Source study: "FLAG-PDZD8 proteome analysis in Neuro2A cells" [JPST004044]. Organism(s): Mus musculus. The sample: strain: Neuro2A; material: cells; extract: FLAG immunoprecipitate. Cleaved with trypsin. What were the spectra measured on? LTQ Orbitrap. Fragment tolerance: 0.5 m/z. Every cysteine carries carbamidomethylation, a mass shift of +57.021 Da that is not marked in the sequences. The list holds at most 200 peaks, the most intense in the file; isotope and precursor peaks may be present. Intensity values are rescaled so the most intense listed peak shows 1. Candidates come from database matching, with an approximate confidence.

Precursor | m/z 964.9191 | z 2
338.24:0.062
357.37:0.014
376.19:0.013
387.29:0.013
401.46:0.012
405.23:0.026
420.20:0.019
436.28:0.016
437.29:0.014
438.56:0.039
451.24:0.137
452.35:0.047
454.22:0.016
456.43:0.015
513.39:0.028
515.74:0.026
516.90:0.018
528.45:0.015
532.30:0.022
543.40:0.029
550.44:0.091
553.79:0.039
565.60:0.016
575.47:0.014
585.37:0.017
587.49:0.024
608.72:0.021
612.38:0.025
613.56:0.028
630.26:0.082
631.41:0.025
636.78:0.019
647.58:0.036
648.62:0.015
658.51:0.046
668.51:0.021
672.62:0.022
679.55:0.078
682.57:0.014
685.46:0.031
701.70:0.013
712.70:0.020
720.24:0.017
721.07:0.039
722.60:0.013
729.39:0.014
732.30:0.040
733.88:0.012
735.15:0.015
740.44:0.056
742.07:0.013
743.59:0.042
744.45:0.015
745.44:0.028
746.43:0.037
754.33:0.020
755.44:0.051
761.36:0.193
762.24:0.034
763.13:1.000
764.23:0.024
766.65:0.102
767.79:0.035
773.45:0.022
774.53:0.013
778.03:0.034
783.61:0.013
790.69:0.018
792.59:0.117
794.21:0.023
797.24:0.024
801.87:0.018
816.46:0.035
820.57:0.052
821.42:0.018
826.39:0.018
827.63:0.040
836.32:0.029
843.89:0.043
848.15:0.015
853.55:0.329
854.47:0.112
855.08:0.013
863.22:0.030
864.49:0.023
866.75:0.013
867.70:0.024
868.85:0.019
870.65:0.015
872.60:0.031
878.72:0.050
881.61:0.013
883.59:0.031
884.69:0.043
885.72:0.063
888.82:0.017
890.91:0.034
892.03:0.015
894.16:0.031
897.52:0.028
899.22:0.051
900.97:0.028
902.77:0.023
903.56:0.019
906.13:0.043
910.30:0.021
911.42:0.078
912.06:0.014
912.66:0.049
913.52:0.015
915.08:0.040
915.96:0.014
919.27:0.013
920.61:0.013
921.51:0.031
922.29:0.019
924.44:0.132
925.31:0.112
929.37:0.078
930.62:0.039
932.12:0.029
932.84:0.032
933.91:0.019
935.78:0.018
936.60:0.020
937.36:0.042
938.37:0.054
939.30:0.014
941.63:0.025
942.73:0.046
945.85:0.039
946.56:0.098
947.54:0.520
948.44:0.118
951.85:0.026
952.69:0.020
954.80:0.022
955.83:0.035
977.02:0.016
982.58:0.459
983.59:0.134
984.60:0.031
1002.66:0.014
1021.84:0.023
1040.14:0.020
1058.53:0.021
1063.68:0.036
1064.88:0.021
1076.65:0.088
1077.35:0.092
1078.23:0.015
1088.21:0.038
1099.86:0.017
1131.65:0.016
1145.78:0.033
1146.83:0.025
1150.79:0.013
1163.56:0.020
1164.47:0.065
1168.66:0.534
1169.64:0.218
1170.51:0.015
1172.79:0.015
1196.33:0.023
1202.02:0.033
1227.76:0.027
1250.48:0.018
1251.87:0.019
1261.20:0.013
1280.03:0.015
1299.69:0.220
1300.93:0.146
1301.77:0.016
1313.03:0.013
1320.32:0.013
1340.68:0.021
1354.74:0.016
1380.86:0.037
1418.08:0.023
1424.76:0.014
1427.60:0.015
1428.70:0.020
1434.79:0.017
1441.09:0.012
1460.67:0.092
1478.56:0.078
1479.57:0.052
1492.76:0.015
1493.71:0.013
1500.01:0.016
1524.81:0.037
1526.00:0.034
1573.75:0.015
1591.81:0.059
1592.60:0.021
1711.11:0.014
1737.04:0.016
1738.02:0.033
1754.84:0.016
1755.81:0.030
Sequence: SSDDPQMWESSEVLYR (confidence 99%)
Calculated mass: 1927.8258 Da
Explained intensity: 51%
Bonds covered: 10 of 15
Protein: PDZ domain-containing protein 8 (Pdzd8, B9EJ80)
Protein positions: 665-680
Neutral mass: 1927.824 Da
Peak labels: 338.24 -> y2 | 405.23 -> b4 | 451.24 -> y3 | 452.35 -> y3 isotope | 550.44 -> y4 | 612.38 -> b6-H2O | 630.26 -> b6 | 631.41 -> b6 isotope | 679.55 -> y5 | 761.36 -> b7 | 762.24 -> b7 isotope | 763.13 -> y12++ | 766.65 -> y6 | 767.79 -> y6 isotope | 853.55 -> y7 | 854.47 -> y7 isotope | 929.37 -> b8-H2O | 947.54 -> b8 | 948.44 -> b8 isotope | 982.58 -> y8 | 983.59 -> y8 isotope | 1058.53 -> b9-H2O | 1076.65 -> b9 | 1163.56 -> b10 | 1168.66 -> y9 | 1169.64 -> y9 isotope | 1299.69 -> y10 | 1460.67 -> b13-H2O | 1524.81 -> y12 | 1526.00 -> y12 isotope | 1591.81 -> b14